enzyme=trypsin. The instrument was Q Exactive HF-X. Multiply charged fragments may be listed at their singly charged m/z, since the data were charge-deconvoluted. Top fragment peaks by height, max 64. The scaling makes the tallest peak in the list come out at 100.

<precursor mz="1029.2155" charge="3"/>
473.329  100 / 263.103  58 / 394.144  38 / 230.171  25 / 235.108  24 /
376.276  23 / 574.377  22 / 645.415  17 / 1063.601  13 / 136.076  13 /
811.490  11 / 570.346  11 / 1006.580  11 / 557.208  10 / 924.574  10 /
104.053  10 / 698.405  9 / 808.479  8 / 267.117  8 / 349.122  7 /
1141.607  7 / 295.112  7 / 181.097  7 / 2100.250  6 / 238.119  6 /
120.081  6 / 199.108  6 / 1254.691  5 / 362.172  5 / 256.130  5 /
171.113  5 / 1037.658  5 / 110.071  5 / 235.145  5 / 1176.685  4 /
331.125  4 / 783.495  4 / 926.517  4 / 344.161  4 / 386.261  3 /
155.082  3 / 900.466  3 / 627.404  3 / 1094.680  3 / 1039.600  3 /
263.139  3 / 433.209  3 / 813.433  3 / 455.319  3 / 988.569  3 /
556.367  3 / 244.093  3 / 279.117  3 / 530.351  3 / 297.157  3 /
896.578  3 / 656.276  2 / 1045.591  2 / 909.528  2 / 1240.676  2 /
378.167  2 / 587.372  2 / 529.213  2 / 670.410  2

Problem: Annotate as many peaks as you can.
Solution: immonium M at 104.053, immonium F at 120.081, immonium Y at 136.076, internal-GP at 155.082, internal-LG at 171.113, internal-PT-H2O at 181.097, internal-PT at 199.108, intact tag at 230.171, a2 at 235.108, internal-YV-CO at 235.145, internal-GPT-H2O at 238.119, internal-QD at 244.093, internal-GPT at 256.130, b2 at 263.103, internal-YV at 263.139, internal-MY-CO at 267.117, internal-FM at 279.117, internal-MY at 295.112, internal-SQD at 331.125, internal-PTY-H2O at 344.161, internal-PTY at 362.172, y1 at 376.276, b3 at 394.144, internal-PTYA at 433.209, y2-H2O at 455.319, y2 at 473.329, a4 at 529.213, y3-H2O at 556.367, b4 at 557.208, internal-DPK[+229.1629] at 570.346, y3 at 574.377, y4-H2O at 627.404, y4 at 645.415, b5 at 656.276, internal-QDPK[+229.1629] at 698.405, y5 at 808.479, internal-PK[+229.1629]DQL at 811.490, y6 at 909.528, internal-PK[+229.1629]DQLL at 924.574, y7-H2O at 988.569, y7 at 1006.580, y8-H2O at 1045.591, y8 at 1063.601, y9 at 1176.685, y15 at 2100.250

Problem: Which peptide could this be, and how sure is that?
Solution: DFMYVSQDPK[+229.1629]DQLLLGPTYATPK[+229.1629]
Estimated probability: 99%

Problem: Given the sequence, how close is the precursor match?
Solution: From the calculated m/z, 1029.2155, an error of 0.0 ppm follows.

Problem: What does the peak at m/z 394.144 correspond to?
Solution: Assignment for m/z 394.144: b3, i.e. the first 3 residues (DFM), charge 1+.

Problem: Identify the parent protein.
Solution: Trifunctional enzyme subunit beta, mitochondrial (HADHB, P55084), residues 339 to 361.